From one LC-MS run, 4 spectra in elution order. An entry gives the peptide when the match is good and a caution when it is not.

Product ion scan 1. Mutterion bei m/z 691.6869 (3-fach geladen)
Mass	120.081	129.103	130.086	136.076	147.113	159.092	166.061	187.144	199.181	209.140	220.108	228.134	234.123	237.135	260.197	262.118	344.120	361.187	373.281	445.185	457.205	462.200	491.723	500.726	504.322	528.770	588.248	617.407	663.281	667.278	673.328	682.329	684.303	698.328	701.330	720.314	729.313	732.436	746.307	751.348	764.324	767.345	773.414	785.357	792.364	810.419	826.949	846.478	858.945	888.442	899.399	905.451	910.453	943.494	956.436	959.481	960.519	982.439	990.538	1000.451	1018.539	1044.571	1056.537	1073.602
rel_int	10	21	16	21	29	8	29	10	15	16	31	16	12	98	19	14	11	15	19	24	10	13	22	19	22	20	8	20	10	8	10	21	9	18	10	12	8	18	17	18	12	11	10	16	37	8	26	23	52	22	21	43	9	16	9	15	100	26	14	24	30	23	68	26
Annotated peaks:
ion	m/z
y_1 +K	147.113
y_2 +I	260.197
y_3 +L	373.281
y_3++	187.144
y_4 +M	504.322
y_5 +I	617.407
y_6 +D	732.436
y_7 +N	846.478
y_8 +N	960.519
y_9 +L	1073.602
b_2 +VH	237.135
b_6	698.328
b_7 +S	785.357
b_8 +N	899.399
b_9 +T	1000.451
b_9++	500.726
y_1-H2O	129.103
y_1-NH3	130.086
y_8-NH3	943.494
y_16-NH3++	910.453
b_7-H2O	767.345
b_9-H2O	982.439
b_9-H2O++	491.723
b_13-NH3++	720.314
a_2	209.140
LN internal	228.134
NND internal	344.120
LNND internal	457.205
PSYN internal	462.200
immonium Y	136.076
Candidates:
1. VHPSYNSNTLNNDIMLIK	0.99
Explained intensity: 51%; Backbone bonds with an ion: 13 of 17; Measured neutral mass: 2072.039 Da; Termini: one end was not made by the enzyme; Residues whose order the peaks leave open: V1-H2, P3-N6

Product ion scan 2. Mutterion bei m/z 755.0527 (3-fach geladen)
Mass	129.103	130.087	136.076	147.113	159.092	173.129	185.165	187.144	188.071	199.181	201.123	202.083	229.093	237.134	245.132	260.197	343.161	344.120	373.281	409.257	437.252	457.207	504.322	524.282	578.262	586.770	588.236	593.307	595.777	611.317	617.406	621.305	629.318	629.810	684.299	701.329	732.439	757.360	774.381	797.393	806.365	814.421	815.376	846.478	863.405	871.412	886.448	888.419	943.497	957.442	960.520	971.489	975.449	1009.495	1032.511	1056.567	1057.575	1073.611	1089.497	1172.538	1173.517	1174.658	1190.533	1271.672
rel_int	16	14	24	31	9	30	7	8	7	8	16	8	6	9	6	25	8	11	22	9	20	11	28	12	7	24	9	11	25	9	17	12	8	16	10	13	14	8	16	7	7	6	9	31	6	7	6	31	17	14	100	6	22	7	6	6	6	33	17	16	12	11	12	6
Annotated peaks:
ion	m/z
y_1 +K	147.113
y_2 +I	260.197
y_3 +L	373.281
y_3++	187.144
y_4 +M	504.322
y_5 +I	617.406
y_6 +D	732.439
y_7 +N	846.478
y_8 +N	960.520
y_9 +L	1073.611
y_10 +T	1174.658
b_2 +SI	201.123
b_4 +VH	437.252
b_5 +S	524.282
b_6 +S	611.317
b_7 +Y	774.381
b_8 +N	888.419
b_9 +S	975.449
b_10 +N	1089.497
b_11 +T	1190.533
b_11++	595.777
y_1-H2O	129.103
y_1-NH3	130.087
y_8-NH3	943.497
y_9-NH3	1056.567
y_11-NH3	1271.672
b_6-H2O	593.307
b_9-H2O	957.442
b_11-H2O	1172.538
b_11-NH3	1173.517
b_11-H2O++	586.770
b_14-H2O++	757.360
b_16-H2O++	871.412
a_2	173.129
a_4	409.257
NS internal	202.083
NN internal	229.093
VH internal	237.134
IM internal	245.132
NDI internal	343.161
NND internal	344.120
LNND internal	457.207
immonium Y	136.076
y_9-NH3 13C	1057.575
Candidates:
1. SIVHSSYNSNTLNNDIMLIK	0.75
Measured neutral mass: 2262.136 Da

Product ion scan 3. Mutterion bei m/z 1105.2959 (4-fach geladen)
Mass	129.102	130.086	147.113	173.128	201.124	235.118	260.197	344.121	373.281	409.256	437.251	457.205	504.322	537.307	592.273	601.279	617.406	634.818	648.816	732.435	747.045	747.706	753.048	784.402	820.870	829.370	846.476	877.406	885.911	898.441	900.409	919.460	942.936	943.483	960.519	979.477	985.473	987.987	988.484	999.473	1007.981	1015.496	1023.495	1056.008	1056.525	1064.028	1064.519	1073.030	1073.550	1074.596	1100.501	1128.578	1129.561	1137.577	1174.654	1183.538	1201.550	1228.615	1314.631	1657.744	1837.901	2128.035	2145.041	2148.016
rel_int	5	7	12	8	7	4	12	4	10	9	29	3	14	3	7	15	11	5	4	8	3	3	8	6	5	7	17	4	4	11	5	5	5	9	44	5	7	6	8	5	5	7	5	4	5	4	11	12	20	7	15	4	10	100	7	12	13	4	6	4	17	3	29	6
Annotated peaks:
ion	m/z
y_1 +K	147.113
y_2 +I	260.197
y_3 +L	373.281
y_4 +M	504.322
y_5 +I	617.406
y_6 +D	732.435
y_7 +N	846.476
y_8 +N	960.519
y_9++ +L	537.307
y_10 +T	1174.654
y_16	1837.901
y_16++	919.460
y_17++ +H	987.987
y_20++ +SIV	1137.577
b_20	2145.041
b_20++	1073.030
y_1-H2O	129.102
y_1-NH3	130.086
y_8-NH3	943.483
y_17-NH3++	979.477
y_20-H2O++	1128.578
b_20-NH3	2128.035
b_20-H2O++	1064.028
b_20-NH3++	1064.519
IS-CO internal	173.128
IS internal	201.124
HP internal	235.118
NND internal	344.121
SIVH internal	437.251
DNIN internal	457.205
y_17++ 13C	988.484
Candidates:
1. LGEDNINVVEGNEQFISASKSIVHPSYNSN(+0.98)TLNNDIMLIK	0.50
2. LGEDNINVVEGNEQFISASKSIVHPSYN(+0.98)SNTLNNDIMLIK	0.35
Measured neutral mass: 4417.154 Da

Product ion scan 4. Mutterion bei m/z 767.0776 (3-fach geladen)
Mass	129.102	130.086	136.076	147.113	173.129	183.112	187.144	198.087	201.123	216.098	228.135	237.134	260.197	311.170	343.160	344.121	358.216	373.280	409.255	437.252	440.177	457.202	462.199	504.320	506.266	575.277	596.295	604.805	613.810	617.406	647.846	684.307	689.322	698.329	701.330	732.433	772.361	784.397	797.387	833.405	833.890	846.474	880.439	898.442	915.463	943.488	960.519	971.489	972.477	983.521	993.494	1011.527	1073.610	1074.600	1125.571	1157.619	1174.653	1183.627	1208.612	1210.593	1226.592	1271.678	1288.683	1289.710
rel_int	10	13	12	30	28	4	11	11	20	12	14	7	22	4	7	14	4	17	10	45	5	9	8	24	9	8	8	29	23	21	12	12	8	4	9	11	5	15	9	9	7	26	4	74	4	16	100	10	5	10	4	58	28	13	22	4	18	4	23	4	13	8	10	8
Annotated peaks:
ion	m/z
y_1 +K	147.113
y_2 +I	260.197
y_3 +L	373.280
y_3++	187.144
y_4 +M	504.320
y_5 +I	617.406
y_6 +D	732.433
y_7 +N	846.474
y_8 +N	960.519
y_9 +L	1073.610
y_10 +T	1174.653
y_11 +N	1288.683
b_2 +SI	201.123
b_4 +VH	437.252
b_6++ +PS	311.170
b_7 +Y	784.397
b_8 +N	898.442
b_9 +L	1011.527
b_9++	506.266
b_10 +N	1125.571
b_11++ +T	613.810
y_1-H2O	129.102
y_1-NH3	130.086
y_8-NH3	943.488
y_10-NH3	1157.619
y_11-NH3	1271.678
b_2-H2O	183.112
b_8-H2O	880.439
b_11-H2O	1208.612
b_11-H2O++	604.805
b_15-NH3++	833.405
a_2	173.129
a_4	409.255
NT-H2O internal	198.087
NT internal	216.098
NL internal	228.135
VH internal	237.134
NDI internal	343.160
NND internal	344.121
IML internal	358.216
LNND internal	457.202
PSYN internal	462.199
PSYNLN internal	689.322
immonium Y	136.076
Candidates:
1. SIVHPSYNLNTLNNDIMLIK	0.75
Measured neutral mass: 2298.211 Da

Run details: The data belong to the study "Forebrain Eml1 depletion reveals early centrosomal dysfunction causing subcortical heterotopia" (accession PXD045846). The sample derives from Mus musculus. The study maps the proximity interactome of EML1, a gene linked to subcortical heterotopia, and how it changes with the heterotopia-associated T243A mutation. Neuro2A cells expressing BioID-tagged wild-type EML1 or EML1 T243A, or untransfected control cells, were labelled with biotin, and biotinylated proteins were enriched on streptavidin and identified by LC-MS/MS in three independent sets. Digestion of the proteins employed trypsin. Fragmentation was carried out by HCD, with Q Exactive as the instrument.